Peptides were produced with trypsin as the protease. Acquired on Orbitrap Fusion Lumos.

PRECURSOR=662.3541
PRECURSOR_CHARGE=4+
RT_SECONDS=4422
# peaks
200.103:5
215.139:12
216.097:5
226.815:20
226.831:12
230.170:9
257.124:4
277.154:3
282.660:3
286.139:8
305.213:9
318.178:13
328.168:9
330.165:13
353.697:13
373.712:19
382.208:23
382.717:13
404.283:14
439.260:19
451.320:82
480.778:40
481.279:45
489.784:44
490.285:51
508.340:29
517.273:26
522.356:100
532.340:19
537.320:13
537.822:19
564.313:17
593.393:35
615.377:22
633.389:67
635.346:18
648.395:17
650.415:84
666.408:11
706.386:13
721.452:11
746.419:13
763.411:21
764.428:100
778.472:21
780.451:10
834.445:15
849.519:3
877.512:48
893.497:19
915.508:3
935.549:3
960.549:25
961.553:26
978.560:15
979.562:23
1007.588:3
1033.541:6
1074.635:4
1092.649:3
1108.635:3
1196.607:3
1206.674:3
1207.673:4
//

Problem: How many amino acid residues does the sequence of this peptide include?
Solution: 20 residues long.

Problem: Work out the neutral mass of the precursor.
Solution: With 1.00728 as the proton mass, (m/z − 1.00728) × 4 = 2645.387 Da.

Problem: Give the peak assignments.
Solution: y1 (451.320) | y2 (508.340) | y4 (666.408) | y5 (780.451) | b2 (564.313) | b3 (635.346) | b4 (706.386) | b5 (763.411) | b6 (834.445) | b8 (1033.541) | b9 (1196.607) | y4-H2O (648.395) | cleaved tag (305.213)

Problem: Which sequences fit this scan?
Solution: (tmtpro)-MQAAGAQAYLVNTGWNGTGK(tmtpro)
Chance of being right: 99%
Competing matches: -

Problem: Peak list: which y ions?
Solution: y1, y2, y4 and y5.

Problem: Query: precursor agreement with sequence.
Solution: We calculate m/z 662.3543, so the error is -0.3 ppm.